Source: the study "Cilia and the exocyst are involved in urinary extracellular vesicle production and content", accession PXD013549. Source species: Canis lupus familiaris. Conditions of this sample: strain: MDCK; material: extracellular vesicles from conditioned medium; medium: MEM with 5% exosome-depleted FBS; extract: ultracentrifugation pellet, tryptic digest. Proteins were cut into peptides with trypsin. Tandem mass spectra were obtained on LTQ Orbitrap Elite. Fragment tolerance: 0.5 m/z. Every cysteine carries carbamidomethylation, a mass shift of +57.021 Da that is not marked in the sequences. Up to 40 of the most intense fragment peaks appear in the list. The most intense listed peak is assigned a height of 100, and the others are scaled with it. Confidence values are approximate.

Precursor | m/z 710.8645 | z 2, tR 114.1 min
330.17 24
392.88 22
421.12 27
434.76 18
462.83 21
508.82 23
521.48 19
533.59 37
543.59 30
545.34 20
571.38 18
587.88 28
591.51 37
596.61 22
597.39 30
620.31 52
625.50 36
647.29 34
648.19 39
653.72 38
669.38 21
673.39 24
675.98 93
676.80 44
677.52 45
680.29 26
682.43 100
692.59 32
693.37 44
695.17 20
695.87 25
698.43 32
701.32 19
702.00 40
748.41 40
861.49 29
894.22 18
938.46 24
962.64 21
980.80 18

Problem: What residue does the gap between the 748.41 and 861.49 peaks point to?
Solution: Gap 113.08: leucine or isoleucine (L/I), residue mass 113.08.

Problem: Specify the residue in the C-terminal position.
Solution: K, lysine.

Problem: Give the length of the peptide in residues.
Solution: 13 residues in total.

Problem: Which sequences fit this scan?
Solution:
#1 DLTETLQSELSGK (prob. 99%)

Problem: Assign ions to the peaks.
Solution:
y6 620.31
y7 748.41
y8 861.49
y9 962.64
b3 330.17
b6 673.39
precursor-H2O²⁺ 702.00

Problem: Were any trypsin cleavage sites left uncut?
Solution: There are none.